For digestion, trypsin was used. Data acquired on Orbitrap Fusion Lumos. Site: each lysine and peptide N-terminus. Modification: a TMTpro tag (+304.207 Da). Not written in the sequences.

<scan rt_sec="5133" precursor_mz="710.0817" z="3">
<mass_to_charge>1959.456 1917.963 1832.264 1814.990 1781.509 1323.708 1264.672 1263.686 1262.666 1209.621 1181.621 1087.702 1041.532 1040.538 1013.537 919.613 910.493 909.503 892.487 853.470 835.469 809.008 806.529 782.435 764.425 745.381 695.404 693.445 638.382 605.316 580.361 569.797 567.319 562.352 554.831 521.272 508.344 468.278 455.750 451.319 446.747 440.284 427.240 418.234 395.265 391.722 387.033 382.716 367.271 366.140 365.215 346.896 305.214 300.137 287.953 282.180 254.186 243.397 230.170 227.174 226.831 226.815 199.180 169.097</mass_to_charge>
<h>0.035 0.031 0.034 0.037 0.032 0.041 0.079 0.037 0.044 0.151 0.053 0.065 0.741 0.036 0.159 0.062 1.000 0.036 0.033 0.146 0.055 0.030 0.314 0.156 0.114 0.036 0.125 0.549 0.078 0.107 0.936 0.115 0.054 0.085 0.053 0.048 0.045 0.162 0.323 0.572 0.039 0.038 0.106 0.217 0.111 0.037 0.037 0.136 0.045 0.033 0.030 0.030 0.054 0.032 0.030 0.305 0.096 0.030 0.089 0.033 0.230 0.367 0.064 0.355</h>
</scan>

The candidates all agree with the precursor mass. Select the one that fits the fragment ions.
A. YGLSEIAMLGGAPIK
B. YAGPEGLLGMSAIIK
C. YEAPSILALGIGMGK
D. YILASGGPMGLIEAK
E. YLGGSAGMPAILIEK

YLGGSAGMPAILIEK, choice E. How many b and y ions match? 4 for A, 2 for B, 3 for C, 2 for D and 14 for E.

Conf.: 0.99
Identified fragments: 910.493 = b7, 580.361 = y2, 1041.532 = b8, 451.319 = y1, 693.445 = y3, 169.097 = internal PA, 806.529 = y4, 282.180 = internal PAI, 468.278 = b1, 1013.537 = a8, 782.435 = b5, 1209.621 = b10, 853.470 = b6, 695.404 = b4, 764.425 = b5-H2O, 395.265 = internal PAIL, 562.352 = y2-H2O, 638.382 = b3, 1087.702 = y7, 199.180 = internal IL-CO, 919.613 = y5, 835.469 = b6-H2O, 305.214 = tag ion, 1181.621 = a10, 508.344 = internal PAILI, 440.284 = a1, 892.487 = b7-H2O, 227.174 = internal IL, 300.137 = internal MPA